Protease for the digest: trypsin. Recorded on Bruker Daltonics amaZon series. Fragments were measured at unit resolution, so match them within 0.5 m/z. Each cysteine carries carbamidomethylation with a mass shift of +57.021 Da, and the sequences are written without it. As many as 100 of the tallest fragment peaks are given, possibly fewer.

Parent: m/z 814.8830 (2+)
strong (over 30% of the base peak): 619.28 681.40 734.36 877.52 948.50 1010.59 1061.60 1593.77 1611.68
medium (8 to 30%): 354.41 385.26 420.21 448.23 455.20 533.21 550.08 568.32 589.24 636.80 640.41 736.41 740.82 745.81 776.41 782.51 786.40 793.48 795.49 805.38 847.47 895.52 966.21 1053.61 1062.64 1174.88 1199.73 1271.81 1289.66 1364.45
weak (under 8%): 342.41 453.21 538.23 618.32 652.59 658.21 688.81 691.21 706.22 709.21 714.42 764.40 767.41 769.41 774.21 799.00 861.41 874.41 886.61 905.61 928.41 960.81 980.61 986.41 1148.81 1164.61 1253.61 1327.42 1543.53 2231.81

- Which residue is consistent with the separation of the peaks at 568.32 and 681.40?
  The peaks are 113.08 apart, matching leucine or isoleucine (L/I) with residue mass 113.08.

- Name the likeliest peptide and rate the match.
  GPGQDILTIDGNSADR (near certain)

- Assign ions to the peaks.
  448.23 -> y4; 455.20 -> b5; 568.32 -> b6; 619.28 -> y6; 681.40 -> b7; 734.36 -> y7; 764.40 -> b8-H2O; 782.51 -> b8; 786.40 -> y15²⁺; 847.47 -> y8; 877.52 -> b9-H2O; 895.52 -> b9; 948.50 -> y9; 1010.59 -> b10; 1061.60 -> y10; 1062.64 -> y10 13C; 1164.61 -> b12-NH3; 1289.66 -> y12